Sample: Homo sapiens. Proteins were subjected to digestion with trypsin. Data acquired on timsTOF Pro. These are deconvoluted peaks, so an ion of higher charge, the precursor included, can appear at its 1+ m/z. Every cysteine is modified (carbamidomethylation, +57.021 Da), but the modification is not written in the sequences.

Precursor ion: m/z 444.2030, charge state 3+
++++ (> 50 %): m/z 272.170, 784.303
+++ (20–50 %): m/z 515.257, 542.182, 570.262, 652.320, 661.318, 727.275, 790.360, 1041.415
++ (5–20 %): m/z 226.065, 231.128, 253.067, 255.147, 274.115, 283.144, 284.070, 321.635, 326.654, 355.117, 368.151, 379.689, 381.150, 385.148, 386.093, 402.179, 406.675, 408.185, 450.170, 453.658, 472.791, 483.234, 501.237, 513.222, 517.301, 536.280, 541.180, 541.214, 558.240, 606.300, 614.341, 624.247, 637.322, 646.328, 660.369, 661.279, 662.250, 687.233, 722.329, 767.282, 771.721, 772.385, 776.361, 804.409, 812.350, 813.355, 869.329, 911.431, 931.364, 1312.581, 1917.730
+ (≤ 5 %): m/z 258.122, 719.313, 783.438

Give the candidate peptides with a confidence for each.
- QFGSVCHQDPR [very strong, 99%]

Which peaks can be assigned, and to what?
255.147 -> y2-NH3 | 258.122 -> b2-H2O | 272.170 -> y2 | 381.150 -> internal HQD | 402.179 -> b4-H2O | 406.675 -> y6 2+ | 501.237 -> b5-H2O | 515.257 -> y4 | 541.180 -> internal CHQD | 652.320 -> y5 | 661.279 -> b6-H2O | 662.250 -> b6-NH3 | 812.350 -> y6 | 911.431 -> y7 | 1041.415 -> b9-H2O

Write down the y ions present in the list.
y2, y4, y5, y6 and y7.

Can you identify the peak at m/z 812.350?
The peak at m/z 812.350 is y6: the last 6 residues (CHQDPR), charge 1+.

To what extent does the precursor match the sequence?
The expected m/z is 444.2034, making the error -0.9 ppm.